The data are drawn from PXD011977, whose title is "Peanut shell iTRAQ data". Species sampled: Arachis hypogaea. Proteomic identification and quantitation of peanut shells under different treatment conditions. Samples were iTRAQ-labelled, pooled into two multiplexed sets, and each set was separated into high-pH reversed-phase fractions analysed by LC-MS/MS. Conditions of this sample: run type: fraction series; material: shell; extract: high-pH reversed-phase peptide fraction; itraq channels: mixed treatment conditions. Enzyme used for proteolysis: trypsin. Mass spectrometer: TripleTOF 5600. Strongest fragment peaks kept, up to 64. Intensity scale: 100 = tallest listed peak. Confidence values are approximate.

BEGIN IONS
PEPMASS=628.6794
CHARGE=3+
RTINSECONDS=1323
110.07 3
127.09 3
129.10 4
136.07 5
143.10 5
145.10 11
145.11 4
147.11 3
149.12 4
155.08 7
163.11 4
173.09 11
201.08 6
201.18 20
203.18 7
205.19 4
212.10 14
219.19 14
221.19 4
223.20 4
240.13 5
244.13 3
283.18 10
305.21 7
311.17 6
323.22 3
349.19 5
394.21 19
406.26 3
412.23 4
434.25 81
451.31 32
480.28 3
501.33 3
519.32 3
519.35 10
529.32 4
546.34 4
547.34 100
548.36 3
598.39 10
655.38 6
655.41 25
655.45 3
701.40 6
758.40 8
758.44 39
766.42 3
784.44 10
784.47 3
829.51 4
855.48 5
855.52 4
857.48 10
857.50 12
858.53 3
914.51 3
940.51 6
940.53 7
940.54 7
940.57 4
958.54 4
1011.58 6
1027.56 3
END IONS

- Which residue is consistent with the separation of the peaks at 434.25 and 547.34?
  The residue mass of leucine or isoleucine (L/I) is 113.08, which matches the gap of 113.09.

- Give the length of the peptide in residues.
  It contains 13 residues.

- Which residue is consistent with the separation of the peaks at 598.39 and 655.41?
  The gap amounts to 57.02; the matching residue is glycine (G) at residue mass 57.02.

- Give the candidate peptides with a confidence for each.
  - (+304.21)-EIPGGVTAAEGFK(+304.21) (99%)

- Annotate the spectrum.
  127.09: internal-PG-CO, 145.10: internal-TA-CO, 155.08: internal-PG, 173.09: internal-TA, 201.08: internal-AE, 212.10: internal-PGG, 244.13: internal-TAA, 305.21: cleaved tag, 311.17: internal-PGGV, 406.26: a1, 434.25: b1, 451.31: y1, 519.35: a2, 529.32: b2-H2O, 547.34: b2, 598.39: y2, 655.41: y3, 701.40: b4, 758.44: b5, 766.42: y4-H2O, 784.44: y4, 829.51: a6, 855.48: y5, 857.50: b6, 940.54: b7-H2O, 958.54: b7, 1011.58: b8-H2O, 1027.56: y7

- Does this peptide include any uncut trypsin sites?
  No site was missed.

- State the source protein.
  Arginine biosynthesis bifunctional protein ArgJ, chloroplastic (Ahy_B02g059035, A0A445AFY6), residues 64 to 76 (shared; other genes: 1).

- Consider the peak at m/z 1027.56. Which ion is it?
  The ion observed at m/z 1027.56 is y7. It represents the last 7 residues (TAAEGFK), charge 1+.

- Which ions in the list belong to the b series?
  b1, b2, b4, b5, b6 and b7.